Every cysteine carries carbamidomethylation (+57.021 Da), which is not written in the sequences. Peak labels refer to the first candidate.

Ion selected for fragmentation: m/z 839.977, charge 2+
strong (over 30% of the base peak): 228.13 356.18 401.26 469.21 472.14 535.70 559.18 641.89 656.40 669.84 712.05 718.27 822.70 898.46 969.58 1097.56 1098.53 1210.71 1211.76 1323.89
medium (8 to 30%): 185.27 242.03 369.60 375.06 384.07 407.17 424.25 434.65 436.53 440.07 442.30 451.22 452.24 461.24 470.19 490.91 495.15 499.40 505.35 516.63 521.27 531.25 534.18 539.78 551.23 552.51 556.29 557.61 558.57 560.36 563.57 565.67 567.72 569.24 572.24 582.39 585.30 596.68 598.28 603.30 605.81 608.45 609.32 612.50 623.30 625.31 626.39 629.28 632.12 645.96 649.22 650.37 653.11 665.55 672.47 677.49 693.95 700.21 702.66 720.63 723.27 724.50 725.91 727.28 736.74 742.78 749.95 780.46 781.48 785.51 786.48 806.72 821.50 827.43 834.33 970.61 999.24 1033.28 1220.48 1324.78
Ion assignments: 228.13 b2, 356.18 b3, 401.26 y3, 451.22 b4-H2O, 469.21 b4, 470.19 b4 isotope, 472.14 y4, 582.39 b5, 585.30 y5, 605.81 y11++, 656.40 y6, 781.48 b7, 785.51 y7, 898.46 y8, 969.58 y9, 970.61 y9 isotope, 1097.56 y10, 1098.53 y10 isotope, 1210.71 y11, 1211.76 y11 isotope, 1323.89 y12, 1324.78 y12 isotope
Best hit: LNQIIQAIEALAPER
Posterior probability: 0.99
Other candidates: none in contention
Modifications: none
Elemental formula: C74H127N21O23
Theoretical neutral mass: 1677.9414 Da
Observed mass: 1677.939 Da
Residues whose order the peaks leave open: L1-N2, P13-R15

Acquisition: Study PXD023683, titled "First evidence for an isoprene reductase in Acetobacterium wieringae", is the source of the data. An anaerobic enrichment culture dominated by Acetobacterium wieringae (with a minor Comamonas sp.) was grown on H2/bicarbonate with or without isoprene to find proteins involved in isoprene reduction to methylbutene. Label-free comparative metaproteomics of replicate cultures from both conditions was combined with metagenome-assembled genomes. Sample conditions: organism: enrichment culture (Acetobacterium wieringae and Comamonas sp.); material: cells; medium: H2/bicarbonate minimal medium; treatment: isoprene; time: 10 days. Protein cleavage by trypsin. Spectra from Orbitrap Fusion Lumos, fragmentation method HCD. Expect fragment mass errors of up to 0.5 m/z.